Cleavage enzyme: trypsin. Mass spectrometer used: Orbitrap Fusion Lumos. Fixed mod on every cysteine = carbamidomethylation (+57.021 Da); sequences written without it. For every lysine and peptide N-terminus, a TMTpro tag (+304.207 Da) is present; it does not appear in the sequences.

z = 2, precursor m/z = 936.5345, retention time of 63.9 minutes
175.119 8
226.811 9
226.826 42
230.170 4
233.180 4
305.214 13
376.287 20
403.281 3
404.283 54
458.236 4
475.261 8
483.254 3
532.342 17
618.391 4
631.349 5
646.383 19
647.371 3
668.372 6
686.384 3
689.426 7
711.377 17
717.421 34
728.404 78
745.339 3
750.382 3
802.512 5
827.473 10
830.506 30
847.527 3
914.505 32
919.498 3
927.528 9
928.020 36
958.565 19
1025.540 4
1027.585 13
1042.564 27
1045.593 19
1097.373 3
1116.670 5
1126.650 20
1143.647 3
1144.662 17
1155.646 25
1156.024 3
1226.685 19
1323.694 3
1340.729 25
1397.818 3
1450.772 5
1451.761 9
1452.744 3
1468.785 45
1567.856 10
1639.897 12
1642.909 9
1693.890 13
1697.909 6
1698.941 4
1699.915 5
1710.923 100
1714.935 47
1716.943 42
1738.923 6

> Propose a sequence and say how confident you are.
VQNALQSVPGVTQAR
Confidence in the match: secure, 99%

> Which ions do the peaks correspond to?
y1 175.119; intact tag 305.214; a1 376.287; b1 404.283; y4-NH3 458.236; y4 475.261; int. PGVTQ 483.254; b2 532.342; a3 618.391; y6 631.349; b3 646.383; a4 689.426; y7-NH3 711.377; b4 717.421; y7 728.404; a5 802.512; y8 827.473; b5 830.506; y9 914.505; prec-H2O^2+ 927.528; prec-NH3^2+ 928.020; b6 958.565; y10-NH3 1025.540; b7-H2O 1027.585; y10 1042.564; b7 1045.593; a8 1116.670; b8-H2O 1126.650; b8 1144.662; y11 1155.646; y12 1226.685; y13-NH3 1323.694; y13 1340.729; b11 1397.818; y14-H2O 1450.772; y14-NH3 1451.761; y14 1468.785